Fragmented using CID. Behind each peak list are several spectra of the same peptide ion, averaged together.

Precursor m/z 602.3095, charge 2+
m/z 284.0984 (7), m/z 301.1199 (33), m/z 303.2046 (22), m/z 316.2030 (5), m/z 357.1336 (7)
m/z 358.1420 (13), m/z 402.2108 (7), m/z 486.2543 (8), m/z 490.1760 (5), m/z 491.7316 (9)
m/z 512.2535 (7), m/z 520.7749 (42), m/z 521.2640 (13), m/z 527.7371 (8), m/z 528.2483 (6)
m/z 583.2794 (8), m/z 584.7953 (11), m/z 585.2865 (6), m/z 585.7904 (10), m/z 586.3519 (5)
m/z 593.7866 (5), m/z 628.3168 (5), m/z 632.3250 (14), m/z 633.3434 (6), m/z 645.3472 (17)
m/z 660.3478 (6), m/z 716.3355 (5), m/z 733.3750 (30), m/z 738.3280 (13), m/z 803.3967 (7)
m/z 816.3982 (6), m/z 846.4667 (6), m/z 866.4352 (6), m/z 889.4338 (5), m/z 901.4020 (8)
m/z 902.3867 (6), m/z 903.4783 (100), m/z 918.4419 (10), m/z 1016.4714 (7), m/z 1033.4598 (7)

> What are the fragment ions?
303.20,y2 +KR
632.33,y5 +DVD
733.38,y6 +T
846.47,y7 +L
903.48,y8 +G
520.77,y9++ +H
301.12,b2 +YH
358.14,b3 +G
901.40,b8
716.34,y6-NH3
512.25,y9-NH3++
593.79,parent-NH3++

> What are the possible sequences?
YHGLTDVDKR (near certain)

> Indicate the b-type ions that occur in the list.
b2, b3 and b8.

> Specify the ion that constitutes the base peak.
The peak at m/z 903.4783 is the ion y8, which here means the last 8 residues (GLTDVDKR), charge 1+.

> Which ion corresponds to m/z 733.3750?
The ion at m/z 733.3750 is y6, corresponding to the last 6 residues (TDVDKR), charge 1+.

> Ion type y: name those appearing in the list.
y2, y5, y6, y7, y8 and y9.